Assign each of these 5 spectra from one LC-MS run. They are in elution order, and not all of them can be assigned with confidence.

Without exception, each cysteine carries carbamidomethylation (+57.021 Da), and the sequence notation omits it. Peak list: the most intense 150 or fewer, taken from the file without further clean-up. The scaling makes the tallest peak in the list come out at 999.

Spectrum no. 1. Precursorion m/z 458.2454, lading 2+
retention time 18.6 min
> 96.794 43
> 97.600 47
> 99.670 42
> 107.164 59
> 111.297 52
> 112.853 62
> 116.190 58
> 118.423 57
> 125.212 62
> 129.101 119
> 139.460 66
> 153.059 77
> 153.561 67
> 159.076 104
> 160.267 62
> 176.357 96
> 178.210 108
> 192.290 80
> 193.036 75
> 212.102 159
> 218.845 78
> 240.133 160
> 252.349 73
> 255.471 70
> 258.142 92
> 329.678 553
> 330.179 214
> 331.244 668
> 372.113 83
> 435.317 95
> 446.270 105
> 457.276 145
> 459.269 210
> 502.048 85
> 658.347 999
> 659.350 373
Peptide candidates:
#1 ASVPDDK(me2)R (0.70)
#2 ASVPDDKR(me2) (0.15)
Too few site-determining ions to place the modification firmly.
Explained peaks for the first candidate:
- y5, 658.347
- y2, 331.244
- y5++, 329.678
- y5 M+1, 659.350
- y5++ M+1, 330.179
- b3-H2O, 240.133
- y3, 446.270
- b2, 159.076
- b3, 258.142

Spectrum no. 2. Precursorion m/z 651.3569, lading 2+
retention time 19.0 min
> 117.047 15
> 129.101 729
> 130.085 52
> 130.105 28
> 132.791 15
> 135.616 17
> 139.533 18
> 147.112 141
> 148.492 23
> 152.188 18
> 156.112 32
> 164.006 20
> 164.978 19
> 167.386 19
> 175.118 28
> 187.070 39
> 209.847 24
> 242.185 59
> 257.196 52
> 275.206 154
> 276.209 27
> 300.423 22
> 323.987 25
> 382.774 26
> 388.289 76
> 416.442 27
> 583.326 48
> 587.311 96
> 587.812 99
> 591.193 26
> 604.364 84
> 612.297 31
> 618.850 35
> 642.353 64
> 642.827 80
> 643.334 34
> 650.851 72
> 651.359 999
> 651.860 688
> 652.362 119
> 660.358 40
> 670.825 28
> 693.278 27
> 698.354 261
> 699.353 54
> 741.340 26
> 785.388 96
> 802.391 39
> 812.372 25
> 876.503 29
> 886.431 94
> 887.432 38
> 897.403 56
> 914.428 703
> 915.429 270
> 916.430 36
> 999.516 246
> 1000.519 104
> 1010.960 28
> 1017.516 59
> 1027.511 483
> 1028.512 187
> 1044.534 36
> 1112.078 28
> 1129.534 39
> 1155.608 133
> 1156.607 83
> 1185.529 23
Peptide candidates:
#1 RANQIN(deam)SEIKK (0.99)
Calculated monoisotopic mass: 1300.7099 Da
Error: -8.2 ppm
Cleavages seen: 6 of 10
Order taken from the database: R1-I5
Explained peaks:
- prec++, 651.359
- y1-H2O, 129.101
- b8, 914.428
- prec++ M+1, 651.860
- b9, 1027.511
- b8 M+1, 915.429
- b6, 698.354
- a9, 999.516
- b9 M+1, 1028.512
- y2, 275.206
- y1, 147.112
- b10, 1155.608
- prec++ M+2, 652.362
- a9 M+1, 1000.519
- b7, 785.388
- a8, 886.431
- y5, 604.364
- b10 M+1, 1156.607
- y3, 388.289
- prec-H2O++, 642.353
- internal-IK, 242.185
- b8-NH3, 897.403
- b6 M+1, 699.353
- y2-H2O, 257.196
- y1-NH3, 130.085
- b5, 583.326
- a8 M+1, 887.432
- b8 M+2, 916.430
- y1-H2O M+1, 130.105
- y2 M+1, 276.209

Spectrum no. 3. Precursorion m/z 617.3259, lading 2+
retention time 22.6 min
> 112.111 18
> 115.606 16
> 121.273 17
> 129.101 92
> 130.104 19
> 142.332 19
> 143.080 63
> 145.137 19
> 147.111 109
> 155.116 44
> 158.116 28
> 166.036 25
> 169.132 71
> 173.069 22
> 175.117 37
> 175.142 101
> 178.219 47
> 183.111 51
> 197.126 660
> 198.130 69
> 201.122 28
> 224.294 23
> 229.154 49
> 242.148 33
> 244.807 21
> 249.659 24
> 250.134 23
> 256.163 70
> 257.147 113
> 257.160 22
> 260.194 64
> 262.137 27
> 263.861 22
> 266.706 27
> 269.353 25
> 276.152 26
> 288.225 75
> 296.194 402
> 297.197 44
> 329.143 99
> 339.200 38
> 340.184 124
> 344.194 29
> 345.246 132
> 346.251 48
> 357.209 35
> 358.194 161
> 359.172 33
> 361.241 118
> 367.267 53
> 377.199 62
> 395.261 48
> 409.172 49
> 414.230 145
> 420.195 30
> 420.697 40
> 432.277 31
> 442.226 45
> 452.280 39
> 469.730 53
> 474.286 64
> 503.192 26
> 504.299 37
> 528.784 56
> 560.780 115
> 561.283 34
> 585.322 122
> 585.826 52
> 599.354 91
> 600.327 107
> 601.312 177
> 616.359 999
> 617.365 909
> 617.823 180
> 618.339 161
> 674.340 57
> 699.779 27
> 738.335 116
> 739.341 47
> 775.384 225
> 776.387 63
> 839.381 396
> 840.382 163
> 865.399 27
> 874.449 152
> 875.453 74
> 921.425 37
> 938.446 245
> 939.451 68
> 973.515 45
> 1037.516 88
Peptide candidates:
#1 (+26)-IGVVTSNKM(ox)DK (0.70)
#2 something unlisted (0.30)
Explained peaks:
- b2, 197.126
- b3, 296.194
- y7, 839.381
- y8, 938.446
- y7-CH4SO, 775.384
- y7 M+1, 840.382
- y8-CH4SO, 874.449
- prec-CH4SO++, 585.322
- y6, 738.335
- y1, 147.111
- y1-H2O, 129.101
- y9, 1037.516
- y8-CH4SO M+1, 875.453
- a2, 169.132
- internal-GVV, 256.163
- b2 M+1, 198.130
- y8 M+1, 939.451
- y7-CH4SO M+1, 776.387
- y6-CH4SO, 674.340
- y8++, 469.730
- a4, 367.267
- prec-CH4SO++ M+1, 585.826
- y3, 409.172
- b4, 395.261
- y6 M+1, 739.341
- y9-CH4SO, 973.515
- b3 M+1, 297.197
- y8-NH3, 921.425
- internal-GVVT, 357.209
- y7++, 420.195
- y2, 262.137
- y1-H2O M+1, 130.104
- a1, 112.111

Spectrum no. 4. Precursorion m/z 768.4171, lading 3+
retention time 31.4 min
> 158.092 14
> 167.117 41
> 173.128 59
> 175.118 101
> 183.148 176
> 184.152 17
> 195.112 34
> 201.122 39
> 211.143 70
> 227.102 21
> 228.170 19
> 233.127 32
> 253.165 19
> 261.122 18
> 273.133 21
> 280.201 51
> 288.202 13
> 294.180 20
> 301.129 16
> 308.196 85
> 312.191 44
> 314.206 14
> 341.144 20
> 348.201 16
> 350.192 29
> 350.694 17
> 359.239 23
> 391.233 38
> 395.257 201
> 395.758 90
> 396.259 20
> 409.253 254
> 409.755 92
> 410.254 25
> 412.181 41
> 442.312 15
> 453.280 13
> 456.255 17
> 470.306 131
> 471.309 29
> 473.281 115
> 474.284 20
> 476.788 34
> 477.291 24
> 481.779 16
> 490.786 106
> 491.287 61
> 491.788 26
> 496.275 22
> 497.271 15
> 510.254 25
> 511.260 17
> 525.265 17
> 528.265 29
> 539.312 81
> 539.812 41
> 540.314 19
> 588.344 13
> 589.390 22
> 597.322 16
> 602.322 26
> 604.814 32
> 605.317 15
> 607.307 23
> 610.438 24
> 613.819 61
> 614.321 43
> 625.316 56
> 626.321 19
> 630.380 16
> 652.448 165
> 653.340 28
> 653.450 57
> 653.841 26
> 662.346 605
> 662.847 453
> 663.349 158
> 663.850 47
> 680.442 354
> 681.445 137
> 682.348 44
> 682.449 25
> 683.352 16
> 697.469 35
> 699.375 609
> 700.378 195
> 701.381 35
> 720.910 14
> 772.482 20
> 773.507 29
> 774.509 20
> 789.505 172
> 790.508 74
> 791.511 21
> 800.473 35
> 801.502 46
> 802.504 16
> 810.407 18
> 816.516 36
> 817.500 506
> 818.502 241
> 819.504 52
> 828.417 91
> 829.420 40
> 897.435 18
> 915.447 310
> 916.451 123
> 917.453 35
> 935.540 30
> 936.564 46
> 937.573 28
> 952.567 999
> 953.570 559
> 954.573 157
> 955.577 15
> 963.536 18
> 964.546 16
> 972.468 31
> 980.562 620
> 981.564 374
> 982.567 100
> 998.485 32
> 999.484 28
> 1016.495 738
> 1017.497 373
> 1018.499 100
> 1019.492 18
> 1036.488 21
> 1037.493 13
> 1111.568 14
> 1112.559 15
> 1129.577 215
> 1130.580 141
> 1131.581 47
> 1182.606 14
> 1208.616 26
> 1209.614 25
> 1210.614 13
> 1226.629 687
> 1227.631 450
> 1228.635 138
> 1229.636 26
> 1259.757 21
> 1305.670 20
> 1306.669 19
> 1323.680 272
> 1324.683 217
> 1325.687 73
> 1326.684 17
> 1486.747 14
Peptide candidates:
#1 SILRPIHYPPITSEPENAIR (0.99)
Calculated monoisotopic mass: 2302.2434 Da
Error: -6.0 ppm
Cleavages seen: 17 of 19
Order taken from the database: S1-I2, P5-I6
Explained peaks:
- a8, 952.567
- y9, 1016.495
- y11, 1226.629
- b8, 980.562
- y6, 699.375
- y12++, 662.346
- a8 M+1, 953.570
- b7, 817.500
- y12++ M+1, 662.847
- y11 M+1, 1227.631
- b8 M+1, 981.564
- y9 M+1, 1017.497
- b6, 680.442
- y8, 915.447
- y12, 1323.680
- b7++, 409.253
- b7 M+1, 818.502
- y12 M+1, 1324.683
- y10, 1129.577
- y6 M+1, 700.378
- internal-PI-CO, 183.148
- a7, 789.505
- a6, 652.448
- y12++ M+2, 663.349
- a8 M+2, 954.573
- y10 M+1, 1130.580
- y11 M+2, 1228.635
- b6 M+1, 681.445
- b4, 470.306
- y8 M+1, 916.451
- y4, 473.281
- b8++, 490.786
- y1, 175.118
- y9 M+2, 1018.499
- b8 M+2, 982.567
- b7++ M+1, 409.755
- y7, 828.417
- internal-PPI, 308.196
- b9++, 539.312
- a7 M+1, 790.508
- y12 M+2, 1325.687
- internal-PI, 211.143
- y11++, 613.819
- b8++ M+1, 491.287
- a2, 173.128
- a6 M+1, 653.450
- internal-PPITSE, 625.316
- b7 M+2, 819.504
- y12++ M+3, 663.850
- y10 M+2, 1131.581
- internal-PIT, 312.191
- y6-NH3, 682.348
- y11++ M+1, 614.321
- b9++ M+1, 539.812
- internal-PP-CO, 167.117
- internal-PENA, 412.181
- y7 M+1, 829.420
- b2, 201.122
- y6 M+2, 701.381
- y8 M+2, 917.453
- b7-NH3, 800.473
- internal-PP, 195.112
- y9-H2O, 998.485
- internal-YP-CO, 233.127
- y11-H2O++, 604.814
- y6++, 350.192
- b4 M+1, 471.309
- internal-PITSE, 528.265
- y12-H2O++, 653.340
- y9-H2O M+1, 999.484
- y5, 602.322
- y12-H2O++ M+1, 653.841
- y11 M+3, 1229.636
- b8++ M+2, 491.788
- y11-H2O, 1208.616
- y11-H2O M+1, 1209.614
- b6 M+2, 682.449
- b7++ M+2, 410.254
- y3, 359.239
- internal-PPITS, 496.275
- internal-HY-CO, 273.133
- a7 M+2, 791.511
- internal-EP, 227.102
- y4 M+1, 474.284
- internal-PEN, 341.144
- y12-H2O, 1305.670
- internal-PIT-H2O, 294.180
- b9++ M+2, 540.314
- internal-PPITSE M+1, 626.321
- y12-H2O M+1, 1306.669
- b8-NH3, 963.536
- y8-H2O, 897.435
- y7-H2O, 810.407
- internal-YP, 261.122
- internal-PI-CO M+1, 184.152
- y6++ M+1, 350.694
- y12 M+3, 1326.684
- internal-PENAI, 525.265
- internal-PIHY, 511.260
- y4-NH3, 456.255
- b8-NH3 M+1, 964.546
- internal-HY, 301.129
- b8-H2O++, 481.779
- y6-NH3 M+1, 683.352
- internal-PIH, 348.201
- y11-H2O++ M+1, 605.317
- a8 M+3, 955.577
- y10-NH3, 1112.559
- a4, 442.312
- y1-NH3, 158.092
- b3, 314.206
- y10-H2O, 1111.568
- y13, 1486.747
- b4-NH3, 453.280
- y11-H2O M+2, 1210.614
- y2, 288.202

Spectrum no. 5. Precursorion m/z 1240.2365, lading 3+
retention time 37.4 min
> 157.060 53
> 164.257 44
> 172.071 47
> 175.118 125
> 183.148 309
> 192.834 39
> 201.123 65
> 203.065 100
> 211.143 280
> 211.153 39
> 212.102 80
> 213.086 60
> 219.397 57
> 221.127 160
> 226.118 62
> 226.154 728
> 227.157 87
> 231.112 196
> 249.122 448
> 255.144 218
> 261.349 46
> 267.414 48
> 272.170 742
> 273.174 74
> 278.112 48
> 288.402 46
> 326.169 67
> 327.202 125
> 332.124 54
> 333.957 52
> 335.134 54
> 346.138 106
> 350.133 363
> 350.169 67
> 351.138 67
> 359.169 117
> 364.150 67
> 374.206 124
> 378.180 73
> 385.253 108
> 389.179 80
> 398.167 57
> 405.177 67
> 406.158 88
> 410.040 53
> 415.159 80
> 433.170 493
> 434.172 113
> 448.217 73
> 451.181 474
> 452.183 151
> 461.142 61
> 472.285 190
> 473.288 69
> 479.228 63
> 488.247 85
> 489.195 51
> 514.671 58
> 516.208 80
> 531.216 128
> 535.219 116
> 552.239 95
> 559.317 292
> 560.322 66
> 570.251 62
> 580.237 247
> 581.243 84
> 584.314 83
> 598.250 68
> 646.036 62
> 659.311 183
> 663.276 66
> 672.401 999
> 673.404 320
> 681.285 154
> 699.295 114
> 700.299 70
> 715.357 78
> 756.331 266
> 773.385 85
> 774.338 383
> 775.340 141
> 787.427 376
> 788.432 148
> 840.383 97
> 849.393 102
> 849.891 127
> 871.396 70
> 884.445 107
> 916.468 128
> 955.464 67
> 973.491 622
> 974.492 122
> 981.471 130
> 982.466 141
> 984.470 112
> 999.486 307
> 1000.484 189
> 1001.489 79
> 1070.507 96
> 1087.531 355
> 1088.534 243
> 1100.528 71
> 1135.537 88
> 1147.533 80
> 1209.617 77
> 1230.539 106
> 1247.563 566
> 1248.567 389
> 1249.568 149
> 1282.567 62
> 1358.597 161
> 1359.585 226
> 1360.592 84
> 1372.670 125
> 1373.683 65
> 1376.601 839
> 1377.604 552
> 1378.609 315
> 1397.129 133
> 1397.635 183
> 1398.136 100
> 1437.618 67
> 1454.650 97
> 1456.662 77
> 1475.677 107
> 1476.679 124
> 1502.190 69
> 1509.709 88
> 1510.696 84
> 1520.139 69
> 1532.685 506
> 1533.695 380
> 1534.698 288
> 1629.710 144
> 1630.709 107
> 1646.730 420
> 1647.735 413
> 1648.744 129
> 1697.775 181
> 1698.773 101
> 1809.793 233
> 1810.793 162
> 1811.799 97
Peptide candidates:
#1 SDFTFTPKPNFGDKDPLYNGVECNGEDLSSIPR selected as M+2 (0.99)
Calculated monoisotopic mass: 3715.7101 Da
Cleavages seen: 25 of 32
Order taken from the database: S1-D2, P7-K8, P9-N10, F11-D13, K14-D15, P16-L17
Explained peaks:
- y6, 672.401
- y12, 1376.601
- y2, 272.170
- internal-PK, 226.154
- y9, 973.491
- y11, 1247.563
- y12 M+1, 1377.604
- y14, 1532.685
- b4-H2O, 433.170
- b4, 451.181
- internal-FT, 249.122
- y15, 1646.730
- y15 M+1, 1647.735
- y11 M+1, 1248.567
- y14 M+1, 1533.695
- y7, 787.427
- b3, 350.133
- y10, 1087.531
- y6 M+1, 673.404
- y12 M+2, 1378.609
- internal-PL-CO, 183.148
- y5, 559.317
- y14 M+2, 1534.698
- internal-PL, 211.143
- b5-H2O, 580.237
- y10 M+1, 1088.534
- y16, 1809.793
- y12-NH3, 1359.585
- y2-NH3, 255.144
- internal-FT-H2O, 231.112
- y4, 472.285
- internal-PNFGDK, 659.311
- y25++ M+1, 1397.635
- b15, 1697.775
- y16 M+1, 1810.793
- y12-H2O, 1358.597
- internal-FT-CO, 221.127
- b6-H2O, 681.285
- b4 M+1, 452.183
- y11 M+2, 1249.568
- y7 M+1, 788.432
- y15-NH3, 1629.710
- y25++, 1397.129
- y15 M+2, 1648.744
- internal-PNFGD, 531.216
- y8, 916.468
- b15++ M+1, 849.891
- y1, 175.118
- internal-TPK, 327.202
- y13 M+1, 1476.679
- internal-PLY, 374.206
- y9 M+1, 974.492
- internal-PNF, 359.169
- b6, 699.295
- b4-H2O M+1, 434.172
- y3, 385.253
- y15-NH3 M+1, 1630.709
- y13, 1475.677
- y11-NH3, 1230.539
- internal-DFT-H2O, 346.138
- b15++, 849.393
- b15 M+1, 1698.773
- b2, 203.065
- y25++ M+2, 1398.136
- b13, 1454.650
- y16 M+2, 1811.799
- b15-H2O++, 840.383
- y10-NH3, 1070.507
- b10, 1135.537
- y27++, 1509.709
- internal-PK M+1, 227.157
- internal-PLYN, 488.247
- b5-H2O M+1, 581.243
- y12-NH3 M+1, 1360.592
- internal-PKPNF, 584.314
- internal-PN, 212.102
- y2 M+1, 273.174
- internal-FGDK, 448.217
- b6 M+1, 700.299
- y4 M+1, 473.288
- b5, 598.250
- b13-NH3, 1437.618
- internal-DFT, 364.150
- internal-DPL, 326.169
- b3 M+1, 351.138
- internal-TFT, 350.169
- y5 M+1, 560.322
- internal-LS, 201.123
- a5, 570.251
- internal-ECNG, 461.142
- internal-DP, 213.086
- internal-YNG, 335.134
- b3-H2O, 332.124
- internal-YN, 278.112
- internal-NG, 172.071

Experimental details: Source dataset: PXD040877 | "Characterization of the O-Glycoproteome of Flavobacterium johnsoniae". The analysed material came from Flavobacterium johnsoniae UW101. Experimental condition: strain: UW101; material: soluble fraction; extract: SDS-PAGE gel bands, trypsin digest. Digestion protease: trypsin. The instrument used was Orbitrap Fusion Lumos.